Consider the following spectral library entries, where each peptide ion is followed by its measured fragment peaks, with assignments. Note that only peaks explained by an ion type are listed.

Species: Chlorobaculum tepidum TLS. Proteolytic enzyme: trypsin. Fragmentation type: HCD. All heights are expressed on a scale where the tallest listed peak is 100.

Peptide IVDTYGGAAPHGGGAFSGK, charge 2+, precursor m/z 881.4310
1549.691 [15] (y17), 1434.686 [12] (y16), 1333.630 [19] (y15), 1170.564 [45] (y14)
1152.542 [10] (y14-18), 1113.539 [18] (y13), 985.483 [13] (y11), 914.447 [100] (y10)
896.435 [14] (y10-18), 817.385 [17] (y9), 799.381 [12] (y9-18), 680.337 [41] (y8)
667.317 [7] (y15^2), 623.317 [11] (y7), 566.297 [10] (y6), 509.268 [6] (y5)
477.220 [14] (internal-PHGGGA), 438.234 [7] (y4), 429.235 [12] (b4), 411.224 [12] (b4-18)
409.201 [9] (y9^2), 328.186 [17] (b3), 291.166 [18] (y3), 235.119 [8] (internal-PH)
217.082 [13] (internal-DT), 213.159 [26] (b2), 204.134 [9] (y2), 185.164 [49] (a2)
Assignment confidence: 0.99